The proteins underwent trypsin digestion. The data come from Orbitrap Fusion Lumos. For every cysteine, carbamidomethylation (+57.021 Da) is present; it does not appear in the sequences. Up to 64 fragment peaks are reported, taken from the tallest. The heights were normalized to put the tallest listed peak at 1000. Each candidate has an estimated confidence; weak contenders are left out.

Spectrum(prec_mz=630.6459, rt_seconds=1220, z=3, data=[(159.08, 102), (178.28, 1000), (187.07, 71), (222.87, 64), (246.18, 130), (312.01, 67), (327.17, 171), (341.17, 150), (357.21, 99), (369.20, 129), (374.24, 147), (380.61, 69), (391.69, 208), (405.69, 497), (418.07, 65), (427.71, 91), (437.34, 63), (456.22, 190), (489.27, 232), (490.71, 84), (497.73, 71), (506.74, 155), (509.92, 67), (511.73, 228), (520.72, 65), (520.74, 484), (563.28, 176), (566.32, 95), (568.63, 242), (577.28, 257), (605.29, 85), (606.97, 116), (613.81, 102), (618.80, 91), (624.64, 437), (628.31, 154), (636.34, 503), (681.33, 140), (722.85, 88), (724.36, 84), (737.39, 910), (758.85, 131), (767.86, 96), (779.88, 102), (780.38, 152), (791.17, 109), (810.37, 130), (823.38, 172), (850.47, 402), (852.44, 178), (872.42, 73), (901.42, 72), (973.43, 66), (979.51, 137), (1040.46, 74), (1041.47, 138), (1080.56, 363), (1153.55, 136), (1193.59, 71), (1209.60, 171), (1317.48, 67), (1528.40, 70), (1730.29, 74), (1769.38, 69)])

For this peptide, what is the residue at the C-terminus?
Lysine [K].

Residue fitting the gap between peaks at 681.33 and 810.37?
The gap amounts to 129.04; the matching residue is glutamate (E) at residue mass 129.04.

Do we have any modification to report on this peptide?
Nope.

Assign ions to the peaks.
{"246.18": "y2", "374.24": "y3", "489.27": "y4", "636.34": "y5", "737.39": "y6", "369.20": "y6^2+", "850.47": "y7", "979.51": "y8", "1080.56": "y9", "1209.60": "y10", "724.36": "y12^2+", "852.44": "y14^2+", "568.63": "y14^3+", "606.97": "y15^3+", "187.07": "b2", "681.33": "b6", "341.17": "b6^2+", "810.37": "b7", "405.69": "b7^2+", "456.22": "b8^2+", "1040.46": "b9", "520.74": "b9^2+", "1153.55": "b10", "577.28": "b10^2+", "758.85": "b13^2+", "872.42": "b15^2+", "357.21": "y3-17", "779.88": "y13-17^2+", "511.73": "b9-18^2+", "618.80": "b11-18^2+", "159.08": "a2", "624.64": "p-18^3+", "780.38": "y13-17^2+ isotope"}

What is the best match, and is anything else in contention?
#1 ADKQTHETELTFDQVK	0.99